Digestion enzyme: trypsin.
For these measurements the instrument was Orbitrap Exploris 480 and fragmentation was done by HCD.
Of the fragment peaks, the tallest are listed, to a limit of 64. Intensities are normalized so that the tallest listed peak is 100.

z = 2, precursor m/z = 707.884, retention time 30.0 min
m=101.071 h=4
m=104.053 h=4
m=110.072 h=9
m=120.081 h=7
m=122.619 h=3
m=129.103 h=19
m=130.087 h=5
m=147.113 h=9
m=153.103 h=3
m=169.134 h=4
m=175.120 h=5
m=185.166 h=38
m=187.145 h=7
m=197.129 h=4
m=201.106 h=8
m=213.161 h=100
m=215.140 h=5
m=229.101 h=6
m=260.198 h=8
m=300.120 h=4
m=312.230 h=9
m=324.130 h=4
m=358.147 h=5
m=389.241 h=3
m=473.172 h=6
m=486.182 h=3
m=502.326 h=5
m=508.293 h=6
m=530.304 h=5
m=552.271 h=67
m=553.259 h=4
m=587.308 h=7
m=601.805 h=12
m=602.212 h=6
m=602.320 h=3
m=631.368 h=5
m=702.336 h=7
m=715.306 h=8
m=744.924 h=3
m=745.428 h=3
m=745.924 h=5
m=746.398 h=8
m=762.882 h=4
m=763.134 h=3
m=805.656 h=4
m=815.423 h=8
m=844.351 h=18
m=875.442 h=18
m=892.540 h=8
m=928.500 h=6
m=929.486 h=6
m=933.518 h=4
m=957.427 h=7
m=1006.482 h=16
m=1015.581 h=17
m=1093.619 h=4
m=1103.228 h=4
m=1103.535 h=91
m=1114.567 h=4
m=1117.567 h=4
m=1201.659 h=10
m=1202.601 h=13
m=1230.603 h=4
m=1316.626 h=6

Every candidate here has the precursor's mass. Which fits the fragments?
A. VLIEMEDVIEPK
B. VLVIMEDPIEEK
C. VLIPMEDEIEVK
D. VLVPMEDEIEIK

Answer: D, VLVPMEDEIEIK.

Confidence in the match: near certain
Identified fragments: y1 (147.11); y2 (260.20); y3 (389.24); y4 (502.33); y5 (631.37); y6 (746.40); y7 (875.44); y8 (1006.48); y9 (1103.54); y9^2+ (552.27); y10 (1202.60); y10^2+ (601.81); b2 (213.16); b3 (312.23); y1-H2O (129.10); y1-NH3 (130.09); a2 (185.17); int. VP-CO (169.13); int. VP (197.13); int. PM-CO (201.11); int. PM (229.10); int. PME (358.15); int. PMED (473.17); int. PMEDE (602.21); immonium M (104.05)